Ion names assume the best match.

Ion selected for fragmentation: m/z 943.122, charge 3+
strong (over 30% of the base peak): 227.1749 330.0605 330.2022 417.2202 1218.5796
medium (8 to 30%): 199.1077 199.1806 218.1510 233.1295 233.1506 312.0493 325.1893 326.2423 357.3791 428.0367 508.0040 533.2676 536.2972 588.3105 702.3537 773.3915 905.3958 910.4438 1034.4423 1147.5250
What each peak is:
417.2202 y4
702.3537 y7
773.3915 y8
910.4438 y9
227.1749 b2
326.2423 b3
199.1806 a2
Top candidate: ILVLYYSM(+15.99)YGHIETM(+15.99)AHAVADGANR [high]
Mods: oxidation on M8 and oxidation on M15 | Formula: C125H191N33O38S2 | Calculated monoisotopic mass: 2826.3469 Da | Measured neutral mass: 2826.344 Da | Stretches of unproven order: L4-A16, V19-D21, G22-R25

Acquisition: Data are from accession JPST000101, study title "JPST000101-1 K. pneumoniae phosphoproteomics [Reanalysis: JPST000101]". Source organism: Klebsiella pneumoniae. Sample conditions: extract: phosphopeptide enrichment. Proteins were cut into peptides with trypsin. Mass spectrometer: TripleTOF 5600.